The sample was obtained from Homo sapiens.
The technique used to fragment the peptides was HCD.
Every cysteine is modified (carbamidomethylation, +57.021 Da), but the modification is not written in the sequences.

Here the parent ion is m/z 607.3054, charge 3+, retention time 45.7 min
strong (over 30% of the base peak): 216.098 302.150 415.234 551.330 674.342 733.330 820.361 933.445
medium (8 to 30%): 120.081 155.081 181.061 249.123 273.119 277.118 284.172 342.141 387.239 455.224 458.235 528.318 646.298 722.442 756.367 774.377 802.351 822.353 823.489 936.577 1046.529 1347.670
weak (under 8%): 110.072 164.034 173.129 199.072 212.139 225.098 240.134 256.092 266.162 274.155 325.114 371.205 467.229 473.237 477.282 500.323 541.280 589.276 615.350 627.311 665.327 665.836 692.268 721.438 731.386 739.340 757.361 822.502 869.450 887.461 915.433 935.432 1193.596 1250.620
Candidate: SQGSIPGFLISSGMSSHK (confidence 0.99)
Chemical formula: C78H126N22O26S
Calculated monoisotopic mass: 1818.8934 Da
Precursor error: +0.5 ppm
Share of listed intensity explained: 71%
Cleavages seen: 14 of 17
From protein: Transcription initiation factor TFIID subunit 7-like (TAF7L, Q5H9L4)
Order not shown by the fragments: S1-Q2, S4-I5, H17-K18
Interpreted peaks: 110.072: imm. H; 120.081: imm. F; 155.081: internal PG; 199.072: b2-NH3+; 216.098: b2+; 225.098: internal SH; 256.092: b3-NH3+; 266.162: y2-H2O+; 273.119: b3+; 284.172: y2+; 302.150: internal PGF; 342.141: b4-H2O+; 371.205: y3+; 415.234: internal IPGF; 455.224: b5-H2O+; 458.235: y4+; 467.229: y9++; 473.237: b5+; 528.318: internal PGFLI; 589.276: y5+; 615.350: internal PGFLIS; 627.311: b7+; 646.298: y6+; 674.342: y13++; 733.330: y7+; 756.367: b8-H2O+; 774.377: b8+; 802.351: y8-H2O+; 820.361: y8+; 869.450: b9-H2O+; 887.461: b9+; 915.433: y9-H2O+; 933.445: y9+; 1046.529: y10+; 1193.596: y11+; 1250.620: y12+; 1347.670: y13+